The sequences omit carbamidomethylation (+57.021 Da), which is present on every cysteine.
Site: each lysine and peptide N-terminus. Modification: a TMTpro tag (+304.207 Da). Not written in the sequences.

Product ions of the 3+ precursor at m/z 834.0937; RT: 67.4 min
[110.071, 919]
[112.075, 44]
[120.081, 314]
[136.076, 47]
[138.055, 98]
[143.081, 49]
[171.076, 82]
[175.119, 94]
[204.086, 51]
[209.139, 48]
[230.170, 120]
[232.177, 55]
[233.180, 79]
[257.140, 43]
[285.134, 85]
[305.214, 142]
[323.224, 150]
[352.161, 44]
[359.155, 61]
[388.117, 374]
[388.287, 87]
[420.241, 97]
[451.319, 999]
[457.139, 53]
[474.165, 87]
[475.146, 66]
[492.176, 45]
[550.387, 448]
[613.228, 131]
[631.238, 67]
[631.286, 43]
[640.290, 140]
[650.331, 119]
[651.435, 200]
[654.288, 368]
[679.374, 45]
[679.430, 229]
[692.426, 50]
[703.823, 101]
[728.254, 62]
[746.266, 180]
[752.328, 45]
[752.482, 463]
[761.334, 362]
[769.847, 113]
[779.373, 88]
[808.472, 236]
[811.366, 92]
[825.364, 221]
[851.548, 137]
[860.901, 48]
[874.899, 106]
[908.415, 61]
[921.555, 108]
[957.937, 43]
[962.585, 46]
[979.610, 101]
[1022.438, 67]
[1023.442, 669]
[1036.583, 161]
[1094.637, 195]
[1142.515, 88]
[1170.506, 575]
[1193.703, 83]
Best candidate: DTEEEDFHVDQVTTVK
Match confidence: 0.99
Modified residues: only the fixed ones
Theoretical neutral mass: 2499.2626 Da
Intensity explained: 67%
Cleavages seen: 14 of 15
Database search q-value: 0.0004
Organism: Homo sapiens
Order not shown by the fragments: T2-E3
Annotation:
[110.071, 919] imm(H)
[112.075, 44] ?
[120.081, 314] imm(F)
[136.076, 47] ?
[138.055, 98] ?
[143.081, 49] ?
[171.076, 82] ?
[175.119, 94] ?
[204.086, 51] ?
[209.139, 48] ?
[230.170, 120] ?
[232.177, 55] ?
[233.180, 79] ?
[257.140, 43] internal-FH-CO
[285.134, 85] internal-FH
[305.214, 142] intact tag
[323.224, 150] ?
[352.161, 44] internal-HVD
[359.155, 61] ?
[388.117, 374] ?
[388.287, 87] ?
[420.241, 97] b1
[451.319, 999] y1
[457.139, 53] ?
[474.165, 87] ?
[475.146, 66] ?
[492.176, 45] ?
[550.387, 448] y2
[613.228, 131] ?
[631.238, 67] ?
[631.286, 43] ?
[640.290, 140] ?
[650.331, 119] b3
[651.435, 200] y3
[654.288, 368] b8^2
[679.374, 45] ?
[679.430, 229] ?
[692.426, 50] ?
[703.823, 101] b9^2
[728.254, 62] ?
[746.266, 180] ?
[752.328, 45] b10-H2O^2
[752.482, 463] y4
[761.334, 362] b10^2
[769.847, 113] ?
[779.373, 88] b4
[808.472, 236] ?
[811.366, 92] ?
[825.364, 221] b11^2
[851.548, 137] y5
[860.901, 48] ?
[874.899, 106] b12^2
[908.415, 61] b5
[921.555, 108] ?
[957.937, 43] ?
[962.585, 46] y6-NH3
[979.610, 101] y6
[1022.438, 67] ?
[1023.442, 669] b6
[1036.583, 161] ?
[1094.637, 195] y7
[1142.515, 88] a7
[1170.506, 575] b7
[1193.703, 83] y8

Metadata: This sample is of Homo sapiens origin. Proteins were subjected to digestion with trypsin. Peptides were fragmented with HCD and the spectra were recorded on Orbitrap Exploris 480.